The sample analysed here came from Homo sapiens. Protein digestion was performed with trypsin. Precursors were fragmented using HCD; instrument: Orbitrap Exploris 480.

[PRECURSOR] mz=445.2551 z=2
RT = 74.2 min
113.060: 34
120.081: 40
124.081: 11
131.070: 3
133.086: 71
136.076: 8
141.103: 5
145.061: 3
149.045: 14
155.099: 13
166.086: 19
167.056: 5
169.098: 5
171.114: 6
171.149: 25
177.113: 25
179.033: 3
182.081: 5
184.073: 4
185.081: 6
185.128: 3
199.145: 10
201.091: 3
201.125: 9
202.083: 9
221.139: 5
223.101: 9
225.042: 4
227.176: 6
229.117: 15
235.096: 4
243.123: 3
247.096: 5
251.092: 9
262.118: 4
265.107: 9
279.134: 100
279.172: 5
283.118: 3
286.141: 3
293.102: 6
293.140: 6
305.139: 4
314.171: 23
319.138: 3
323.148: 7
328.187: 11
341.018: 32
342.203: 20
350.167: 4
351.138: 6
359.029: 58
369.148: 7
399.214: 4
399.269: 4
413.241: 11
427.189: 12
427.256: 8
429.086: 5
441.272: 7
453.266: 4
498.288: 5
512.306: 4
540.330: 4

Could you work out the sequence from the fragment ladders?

The precursor m/z of 445.2551 at charge 2+ translates to a neutral mass of 888.496 Da.

y ladder as read from the C-terminus, with water plus a proton (19.018) as the base:
y1 182.081: +163.063 = Y
y2 279.134: +97.053 = P
y3 350.167: +71.033 = A
Delta (MH+ - last y): 539.34 = residues left unassigned

From the N-terminus, the b series, with one proton (1.007) as its origin:
b2 199.145: +198.138 = possibly V + V
b3 314.171: +115.026 = D
b4 427.256: +113.085 = L/I
b5 540.330: +113.074 = L/I
The last b ion falls 331.16 short of MH+ minus water, which corresponds to residues left unassigned

Result: {198.138}DLLAPY, incomplete where a mass is shown. Leu and Ile weigh the same, so both are written L.

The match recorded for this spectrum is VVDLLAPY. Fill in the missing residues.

VV weighs 198.137, for the gap of 198.138.
Whole peptide: calculated 888.496 Da, measured 888.496.

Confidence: near certain, 98%
Fragment assignments: 182.081: y1 +Y, 279.134: y2 +P, 350.167: y3 +A, 199.145: b2 +VV, 314.171: b3 +D, 427.256: b4 +L, 540.330: b5 +L, 171.149: a2, 328.187: int(VDL), 342.203: int(DLL), 413.241: int(DLLA), 441.272: int(VDLL), 136.076: Imm-Y